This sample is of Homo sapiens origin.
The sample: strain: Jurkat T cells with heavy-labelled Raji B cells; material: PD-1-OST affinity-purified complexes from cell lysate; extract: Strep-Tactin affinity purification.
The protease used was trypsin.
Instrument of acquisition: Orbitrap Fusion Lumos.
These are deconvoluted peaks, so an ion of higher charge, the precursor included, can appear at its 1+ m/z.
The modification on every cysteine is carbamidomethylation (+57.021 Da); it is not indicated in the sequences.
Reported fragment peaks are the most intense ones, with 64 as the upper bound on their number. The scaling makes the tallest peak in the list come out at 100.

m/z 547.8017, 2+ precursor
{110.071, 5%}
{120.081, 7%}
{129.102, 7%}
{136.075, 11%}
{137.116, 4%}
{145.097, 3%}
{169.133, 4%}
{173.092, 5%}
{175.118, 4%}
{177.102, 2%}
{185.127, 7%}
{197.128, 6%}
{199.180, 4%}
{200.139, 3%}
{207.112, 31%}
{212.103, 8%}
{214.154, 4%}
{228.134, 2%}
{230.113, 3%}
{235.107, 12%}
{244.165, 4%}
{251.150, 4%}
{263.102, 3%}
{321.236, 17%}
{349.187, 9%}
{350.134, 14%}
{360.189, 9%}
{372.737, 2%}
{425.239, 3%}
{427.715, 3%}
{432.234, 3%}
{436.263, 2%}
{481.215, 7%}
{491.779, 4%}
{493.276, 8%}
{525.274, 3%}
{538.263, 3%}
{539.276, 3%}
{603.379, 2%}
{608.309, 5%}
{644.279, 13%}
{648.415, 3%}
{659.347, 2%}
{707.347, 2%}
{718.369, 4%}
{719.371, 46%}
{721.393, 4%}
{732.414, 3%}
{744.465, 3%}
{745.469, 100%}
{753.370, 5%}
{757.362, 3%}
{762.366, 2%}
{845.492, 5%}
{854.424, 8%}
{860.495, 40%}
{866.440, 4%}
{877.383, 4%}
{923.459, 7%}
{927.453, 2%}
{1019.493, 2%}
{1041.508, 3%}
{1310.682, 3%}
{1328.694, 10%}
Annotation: 185.127 [y1 +R(+10)] | 321.236 [y2 +K(+8)] | 436.263 [y3 +D] | 648.415 [y5 +VL] | 745.469 [y6 +P] | 860.495 [y7 +D] | 235.107 [b2 +SF] | 350.134 [b3 +D] | 207.112 [a2] | 169.133 [int(PV-CO)] | 197.128 [int(PV)] | 263.102 [int(FD)] | 425.239 [int(DPVL)] | 120.081 [immonium F]
Assignment: SFDPVLDK(+8)R(+10)
Posterior probability: 0.99
Lower-ranked matches: nothing close
Theoretical neutral mass: 1093.5887 Da; Explained intensity: 48%; Cleavages seen: 6 of 8; From protein: Ubiquinone biosynthesis O-methyltransferase, mitochondrial (COQ3, Q9NZJ6); Position in protein: 189-197; Organism: Homo sapiens; Measured neutral mass: 1093.589 Da; Stretches of unproven order: S1-F2, V5-L6